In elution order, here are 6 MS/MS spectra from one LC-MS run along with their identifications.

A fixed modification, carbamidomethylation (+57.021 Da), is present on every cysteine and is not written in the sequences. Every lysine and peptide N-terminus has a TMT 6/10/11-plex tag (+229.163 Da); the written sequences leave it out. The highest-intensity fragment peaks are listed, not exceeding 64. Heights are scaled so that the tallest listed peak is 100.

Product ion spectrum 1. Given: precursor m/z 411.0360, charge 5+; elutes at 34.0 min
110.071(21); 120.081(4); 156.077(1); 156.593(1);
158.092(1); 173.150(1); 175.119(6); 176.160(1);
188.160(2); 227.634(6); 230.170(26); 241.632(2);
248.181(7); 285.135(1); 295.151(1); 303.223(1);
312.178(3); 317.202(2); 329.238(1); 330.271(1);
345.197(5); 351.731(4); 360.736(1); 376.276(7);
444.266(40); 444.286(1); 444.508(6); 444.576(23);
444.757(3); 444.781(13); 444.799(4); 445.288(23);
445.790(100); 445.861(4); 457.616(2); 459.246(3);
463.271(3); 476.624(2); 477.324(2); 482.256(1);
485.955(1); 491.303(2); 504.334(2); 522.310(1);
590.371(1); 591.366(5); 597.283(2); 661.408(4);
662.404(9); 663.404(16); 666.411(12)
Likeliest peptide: DHDKSKGHFHR
Conf.: 0.90
What each peak is: 110.071 is Imm-H, 120.081 is Imm-F, 156.593 is y2 2+, 158.092 is y1-NH3, 175.119 is y1, 230.170 is intact tag, 241.632 is b2 2+, 295.151 is y2-NH3, 312.178 is y2, 317.202 is a1, 345.197 is b1, 459.246 is y3, 482.256 is b2, 485.955 is b7 3+, 597.283 is b3

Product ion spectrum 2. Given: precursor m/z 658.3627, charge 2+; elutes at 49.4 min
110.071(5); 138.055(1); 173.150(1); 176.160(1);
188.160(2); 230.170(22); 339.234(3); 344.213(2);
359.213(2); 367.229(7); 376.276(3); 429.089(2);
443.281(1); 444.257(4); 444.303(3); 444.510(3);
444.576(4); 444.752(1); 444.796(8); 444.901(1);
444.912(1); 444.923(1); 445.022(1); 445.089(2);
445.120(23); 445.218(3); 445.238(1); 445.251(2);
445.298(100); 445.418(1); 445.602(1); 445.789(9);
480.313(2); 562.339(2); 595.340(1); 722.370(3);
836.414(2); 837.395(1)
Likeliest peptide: HLNCGEK
Conf.: 0.90
What each peak is: 110.071 is Imm-H, 230.170 is intact tag, 339.234 is a1, 367.229 is b1, 376.276 is y1, 480.313 is b2, 562.339 is y3, 722.370 is y4, 836.414 is y5

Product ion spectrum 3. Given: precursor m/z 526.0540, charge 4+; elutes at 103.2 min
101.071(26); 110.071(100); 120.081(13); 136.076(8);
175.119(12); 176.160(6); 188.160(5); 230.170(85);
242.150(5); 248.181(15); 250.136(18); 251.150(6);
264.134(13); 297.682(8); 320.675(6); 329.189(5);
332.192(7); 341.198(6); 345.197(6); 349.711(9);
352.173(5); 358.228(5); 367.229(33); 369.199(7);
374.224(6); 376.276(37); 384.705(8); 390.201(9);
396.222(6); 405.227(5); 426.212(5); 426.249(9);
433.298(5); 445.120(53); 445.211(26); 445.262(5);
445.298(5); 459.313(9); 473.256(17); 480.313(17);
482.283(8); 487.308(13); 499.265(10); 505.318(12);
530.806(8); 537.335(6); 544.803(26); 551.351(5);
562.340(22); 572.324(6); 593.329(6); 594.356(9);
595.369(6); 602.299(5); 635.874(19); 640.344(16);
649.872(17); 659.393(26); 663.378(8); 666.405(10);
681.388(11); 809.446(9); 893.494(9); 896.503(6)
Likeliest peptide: QDEEKPLHALLHGR
Conf.: 0.99
What each peak is: 101.071 is Imm-Q, 110.071 is Imm-H, 175.119 is y1, 230.170 is intact tag, 352.173 is y3-NH3, 358.228 is b1, 369.199 is y3, 445.262 is a2, 473.256 is b2, 482.283 is y4, 544.803 is b5 2+, 593.329 is b6 2+, 595.369 is y5, 602.299 is b3, 649.872 is b7 2+, 666.405 is y6

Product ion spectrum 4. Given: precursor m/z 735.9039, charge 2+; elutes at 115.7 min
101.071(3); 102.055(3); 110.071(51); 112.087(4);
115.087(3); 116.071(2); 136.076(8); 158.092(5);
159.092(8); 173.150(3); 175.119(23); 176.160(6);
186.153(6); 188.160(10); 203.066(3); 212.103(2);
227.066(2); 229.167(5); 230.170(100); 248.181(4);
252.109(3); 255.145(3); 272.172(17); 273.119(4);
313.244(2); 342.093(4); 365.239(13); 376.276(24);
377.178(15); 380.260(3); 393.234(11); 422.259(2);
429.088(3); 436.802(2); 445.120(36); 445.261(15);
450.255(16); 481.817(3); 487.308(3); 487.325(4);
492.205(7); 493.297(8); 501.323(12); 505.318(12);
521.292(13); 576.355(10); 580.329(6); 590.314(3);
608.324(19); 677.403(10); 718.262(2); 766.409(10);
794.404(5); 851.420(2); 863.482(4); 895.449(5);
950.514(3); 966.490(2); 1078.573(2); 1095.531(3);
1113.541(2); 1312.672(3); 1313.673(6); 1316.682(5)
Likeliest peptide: YGASWTAEK
Conf.: 0.99
What each peak is: 102.055 is Imm-E, 136.076 is Imm-Y, 159.092 is Imm-W, 230.170 is intact tag, 365.239 is a1, 376.276 is y1, 393.234 is b1, 422.259 is a2, 450.255 is b2, 487.308 is y2-H2O, 493.297 is a3, 505.318 is y2, 521.292 is b3, 576.355 is y3, 580.329 is a4, 590.314 is b4-H2O, 608.324 is b4, 677.403 is y4, 766.409 is a5, 794.404 is b5, 863.482 is y5, 895.449 is b6, 950.514 is y6, 966.490 is b7, 1078.573 is y8, 1095.531 is b8

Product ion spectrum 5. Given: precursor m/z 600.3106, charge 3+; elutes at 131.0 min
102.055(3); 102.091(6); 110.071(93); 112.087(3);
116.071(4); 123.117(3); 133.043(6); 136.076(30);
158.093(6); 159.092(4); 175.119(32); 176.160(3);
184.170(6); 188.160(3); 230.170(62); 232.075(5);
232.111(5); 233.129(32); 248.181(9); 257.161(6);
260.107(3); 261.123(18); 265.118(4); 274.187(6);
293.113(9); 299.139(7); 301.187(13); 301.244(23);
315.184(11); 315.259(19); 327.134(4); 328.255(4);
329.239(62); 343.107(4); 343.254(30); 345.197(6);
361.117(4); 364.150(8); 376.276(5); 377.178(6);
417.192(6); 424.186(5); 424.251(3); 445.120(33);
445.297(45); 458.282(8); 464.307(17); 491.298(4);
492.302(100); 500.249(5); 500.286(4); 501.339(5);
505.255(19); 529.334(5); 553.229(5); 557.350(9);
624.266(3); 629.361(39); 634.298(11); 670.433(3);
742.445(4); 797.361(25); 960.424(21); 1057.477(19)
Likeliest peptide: VYHLPYYEACVR
Conf.: 0.99
What each peak is: 102.055 is Imm-E, 110.071 is Imm-H, 112.087 is Imm-R-NH3, 133.043 is Imm-C(cam), 136.076 is Imm-Y, 158.093 is y1-NH3, 175.119 is y1, 230.170 is intact tag, 232.075 is internal AC, 232.111 is internal CV-CO, 233.129 is internal PY-CO, 257.161 is y2-NH3, 260.107 is internal CV, 261.123 is internal PY, 265.118 is internal YE-CO, 274.187 is y2, 293.113 is internal YE, 299.139 is internal YY-CO, 301.244 is a1, 315.184 is b3 2+, 327.134 is internal YY, 329.239 is b1, 343.107 is internal EAC-H2O, 361.117 is internal EAC, 364.150 is internal YEA, 417.192 is y3-NH3, 424.186 is internal PYY, 464.307 is a2, 492.302 is b2, 505.255 is y4, 553.229 is internal PYYE, 624.266 is internal PYYEA, 629.361 is b3, 634.298 is y5, 742.445 is b4, 797.361 is y6, 960.424 is y7, 1057.477 is y8

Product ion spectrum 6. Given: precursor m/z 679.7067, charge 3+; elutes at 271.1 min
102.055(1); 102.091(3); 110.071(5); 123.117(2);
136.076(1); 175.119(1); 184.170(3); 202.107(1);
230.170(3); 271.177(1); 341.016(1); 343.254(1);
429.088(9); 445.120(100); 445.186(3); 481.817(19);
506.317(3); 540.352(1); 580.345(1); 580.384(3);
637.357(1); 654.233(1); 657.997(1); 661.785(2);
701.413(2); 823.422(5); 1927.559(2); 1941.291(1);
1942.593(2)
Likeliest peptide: IYMADLESALHYILR
Conf.: 0.90
What each peak is: 102.055 is Imm-E, 110.071 is Imm-H, 136.076 is Imm-Y, 175.119 is y1, 230.170 is intact tag, 271.177 is y2-NH3, 343.254 is b1, 506.317 is b2, 637.357 is b3, 701.413 is y5, 823.422 is b5

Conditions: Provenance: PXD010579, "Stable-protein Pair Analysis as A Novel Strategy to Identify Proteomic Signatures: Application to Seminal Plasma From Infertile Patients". Sample origin: Homo sapiens. The study sought seminal plasma proteome signatures of infertile men grouped by semen parameters (normozoospermic, asthenozoospermic, oligozoospermic, azoospermic; 4 each). It used TMT 10-plex quantification in two multiplex pools, each with 8 patient samples plus a pooled internal control, and analysed stable-protein pairs. The single deposited run is one multiplexed pool mixing several patient groups. Cell-free seminal plasma; reduction with TCEP, alkylation with IAA, acetone precipitation, trypsin digestion; TMT 10-plex labelling, C18 clean-up; nano-LC C18 320 min gradient on LTQ-Orbitrap Velos, positive mode, top-50 HCD MS2. Sample details: material: seminal plasma. The sample was digested using trypsin. Mass spectrometer LTQ Orbitrap Velos, fragmentation HCD.